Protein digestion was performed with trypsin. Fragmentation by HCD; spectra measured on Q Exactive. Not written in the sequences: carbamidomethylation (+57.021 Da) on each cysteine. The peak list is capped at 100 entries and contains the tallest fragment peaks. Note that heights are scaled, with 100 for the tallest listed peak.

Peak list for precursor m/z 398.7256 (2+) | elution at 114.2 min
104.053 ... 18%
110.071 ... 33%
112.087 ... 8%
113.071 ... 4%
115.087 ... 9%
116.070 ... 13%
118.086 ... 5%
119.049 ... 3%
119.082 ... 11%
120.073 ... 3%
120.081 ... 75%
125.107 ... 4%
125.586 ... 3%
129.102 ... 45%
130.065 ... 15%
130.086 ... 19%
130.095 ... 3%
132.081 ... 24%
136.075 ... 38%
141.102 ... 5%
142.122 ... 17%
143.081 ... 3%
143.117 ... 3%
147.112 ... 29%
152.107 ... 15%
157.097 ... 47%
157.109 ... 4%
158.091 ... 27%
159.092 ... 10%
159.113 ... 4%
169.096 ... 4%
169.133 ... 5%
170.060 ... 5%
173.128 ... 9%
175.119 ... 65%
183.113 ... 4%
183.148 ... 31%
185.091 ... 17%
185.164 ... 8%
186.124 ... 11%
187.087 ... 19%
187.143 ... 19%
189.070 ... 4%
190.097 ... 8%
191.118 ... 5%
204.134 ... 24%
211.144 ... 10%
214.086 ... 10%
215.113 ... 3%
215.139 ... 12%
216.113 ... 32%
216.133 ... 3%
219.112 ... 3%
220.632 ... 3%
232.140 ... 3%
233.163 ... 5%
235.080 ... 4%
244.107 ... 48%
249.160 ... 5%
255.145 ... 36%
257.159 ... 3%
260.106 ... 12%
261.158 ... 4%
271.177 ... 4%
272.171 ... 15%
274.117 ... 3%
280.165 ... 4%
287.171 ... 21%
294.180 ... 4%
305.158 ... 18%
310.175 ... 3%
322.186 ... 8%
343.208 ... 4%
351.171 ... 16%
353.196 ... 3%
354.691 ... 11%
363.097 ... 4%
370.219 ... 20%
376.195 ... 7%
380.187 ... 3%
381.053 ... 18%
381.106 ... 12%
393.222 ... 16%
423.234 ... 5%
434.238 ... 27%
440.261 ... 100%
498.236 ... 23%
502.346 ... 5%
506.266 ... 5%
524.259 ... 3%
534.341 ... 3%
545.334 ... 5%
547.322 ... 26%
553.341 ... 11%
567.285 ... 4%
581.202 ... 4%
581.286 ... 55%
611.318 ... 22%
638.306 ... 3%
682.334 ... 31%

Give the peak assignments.
175.119 is y1 +R, 272.171 is y2 +P, 343.208 is y3 +A, 440.261 is y4 +P, 220.632 is y4²⁺, 553.341 is y5 +I, 370.219 is y6²⁺ +W, 244.107 is b2 +GW, 157.109 is y1-H2O, 158.091 is y1-NH3, 255.145 is y2-NH3, 423.234 is y4-NH3, 216.113 is a2, 112.087 is R-NH3 immonium, 159.092 is W immonium

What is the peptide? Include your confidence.
GWIPAPR, 0.99

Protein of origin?
Complement factor H (CFH, P08603, Homo sapiens), residues 313 to 319.

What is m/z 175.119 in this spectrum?
At m/z 175.119: y1, corresponding to the last residue (R), charge 1+.